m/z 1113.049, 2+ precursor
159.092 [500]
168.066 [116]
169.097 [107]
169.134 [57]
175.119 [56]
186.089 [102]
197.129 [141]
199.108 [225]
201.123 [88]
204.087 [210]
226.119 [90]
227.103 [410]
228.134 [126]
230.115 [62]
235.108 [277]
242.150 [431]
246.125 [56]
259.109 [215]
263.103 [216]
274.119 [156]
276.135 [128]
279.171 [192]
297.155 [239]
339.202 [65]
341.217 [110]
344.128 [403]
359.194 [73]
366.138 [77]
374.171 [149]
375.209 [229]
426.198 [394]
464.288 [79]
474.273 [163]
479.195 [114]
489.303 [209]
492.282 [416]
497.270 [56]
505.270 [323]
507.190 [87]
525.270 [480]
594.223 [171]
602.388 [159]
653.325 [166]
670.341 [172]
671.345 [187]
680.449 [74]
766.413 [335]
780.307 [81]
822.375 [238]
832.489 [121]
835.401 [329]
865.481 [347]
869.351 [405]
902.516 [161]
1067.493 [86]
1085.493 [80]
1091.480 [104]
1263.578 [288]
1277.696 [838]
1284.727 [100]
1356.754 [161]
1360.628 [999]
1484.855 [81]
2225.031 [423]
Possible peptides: {"GAIVPAQEVPPPTVPMDYSWA": "90%"}
Mods: none | Elemental formula: C103H153N23O30S | Theoretical neutral mass: 2224.0874 Da | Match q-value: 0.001 | From protein: ATP-citrate synthase (Acly, Q91V92) | Residues: 798-818 | Species: Mus musculus | Observed mass: 2224.083 Da | Termini: one end was not made by the enzyme
Assignments: 159.092 = immonium W, 242.150 = b3, 276.135 = y2, 297.155 = int PAQ, 341.217 = b4, 344.128 = int PMD, 426.198 = int PAQE, 492.282 = int PPPTV, 507.190 = int PMDY, 525.270 = int PAQEV, 594.223 = int PMDYS, 766.413 = b8, 780.307 = int PMDYSW, 865.481 = b9, 869.351 = y7, 1263.578 = y11, 1356.754 = b14, 1360.628 = y12

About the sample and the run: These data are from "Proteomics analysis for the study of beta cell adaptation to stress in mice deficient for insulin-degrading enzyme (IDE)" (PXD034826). The sample was sourced from Mus musculus. Proteins were subjected to digestion with trypsin. The data come from timsTOF. Where isotope peaks gave a fragment's charge, it was converted to its singly charged m/z.